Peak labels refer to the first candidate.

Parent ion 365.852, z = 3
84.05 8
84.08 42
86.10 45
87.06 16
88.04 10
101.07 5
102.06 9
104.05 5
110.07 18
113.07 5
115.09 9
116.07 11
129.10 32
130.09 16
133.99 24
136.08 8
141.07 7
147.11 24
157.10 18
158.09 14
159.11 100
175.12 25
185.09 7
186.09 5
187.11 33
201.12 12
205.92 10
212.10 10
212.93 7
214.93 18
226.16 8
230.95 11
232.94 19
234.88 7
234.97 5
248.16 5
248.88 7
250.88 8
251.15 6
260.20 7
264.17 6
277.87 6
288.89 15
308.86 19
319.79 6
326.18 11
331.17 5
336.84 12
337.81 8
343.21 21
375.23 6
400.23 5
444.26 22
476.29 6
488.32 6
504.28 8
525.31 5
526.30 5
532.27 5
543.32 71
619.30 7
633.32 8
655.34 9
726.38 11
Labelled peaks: 84.05 is imm E-H2O | 84.08 is imm K-NH3 | 86.10 is imm L/I | 87.06 is imm N | 102.06 is imm E | 110.07 is imm H | 129.10 is y1-H2O | 130.09 is y1-NH3 | 147.11 is y1 | 157.10 is a2 | 185.09 is b2 | 260.20 is y2 | 336.84 is y9+++ | 526.30 is y4 | 655.34 is y5 | 726.38 is y6
Interpretation: SPNAAEEHLK (firm)
Share of listed intensity explained: 30%; Bonds covered: 7 of 9; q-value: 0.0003; Neutral mass: 1094.534 Da

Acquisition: Proteolytic enzyme: trypsin. The experiment used HCD for fragmentation.